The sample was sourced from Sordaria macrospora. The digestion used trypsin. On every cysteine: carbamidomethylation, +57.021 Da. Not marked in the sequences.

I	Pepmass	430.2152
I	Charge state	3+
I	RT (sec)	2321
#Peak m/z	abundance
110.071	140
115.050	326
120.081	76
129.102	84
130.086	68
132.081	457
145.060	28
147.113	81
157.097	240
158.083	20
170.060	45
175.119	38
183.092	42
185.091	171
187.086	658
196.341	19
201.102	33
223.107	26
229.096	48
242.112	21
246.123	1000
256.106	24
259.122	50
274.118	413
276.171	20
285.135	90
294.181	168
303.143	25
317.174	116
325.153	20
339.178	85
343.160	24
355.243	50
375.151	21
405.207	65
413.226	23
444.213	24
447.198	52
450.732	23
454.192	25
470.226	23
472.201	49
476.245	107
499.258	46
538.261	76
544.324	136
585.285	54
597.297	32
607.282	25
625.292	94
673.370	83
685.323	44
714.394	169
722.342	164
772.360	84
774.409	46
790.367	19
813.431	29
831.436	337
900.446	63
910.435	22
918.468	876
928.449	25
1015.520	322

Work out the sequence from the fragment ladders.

The precursor appears at m/z 430.2152 with charge 3+; its neutral mass is 1287.624 Da.

Take water plus a proton (19.018) as the start and read the y series from the C-terminus:
y1 147.113: +128.095 = K
y2 294.181: +147.068 = F
y4 544.324: +250.143 = possibly H + L/I (order not shown)
y5 673.370: +129.046 = E
y6 774.409: +101.039 = T
y7 831.436: +57.027 = G
y8 918.468: +87.032 = S
y9 1015.520: +97.052 = P
Delta mass, final y ion to intact peptide (MH+): 273.11 = possibly C(+57.02) + L/I, or S + W (order not shown)

These steps get as far as [273.11 Da]PSGTE[250.143 Da]FK, leaving the gaps open.

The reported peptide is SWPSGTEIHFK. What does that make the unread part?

Gap 273.11 -> SW (273.111)
Gap 250.143 -> IH (250.143)
Its calculated mass is 1287.625 Da, and the precursor gives 1287.624.

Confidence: secure, 98%
Peak identities: {"110.071": "Imm-H", "120.081": "Imm-F", "129.102": "y1-H2O", "130.086": "y1-NH3", "145.060": "SG internal", "147.113": "y1", "157.097": "PS-CO internal", "185.091": "PS internal", "242.112": "PSG internal", "246.123": "a2", "256.106": "b2-H2O", "274.118": "b2", "276.171": "y2-H2O", "285.135": "HF internal", "294.181": "y2", "339.178": "y9+++", "343.160": "PSGT internal", "375.151": "SGTE internal", "413.226": "y3-H2O", "450.732": "y8-H2O++", "472.201": "PSGTE internal", "499.258": "y9-H2O++", "544.324": "y4", "585.285": "PSGTEI internal", "673.370": "y5", "774.409": "y6", "813.431": "y7-H2O", "831.436": "y7", "918.468": "y8", "1015.520": "y9"}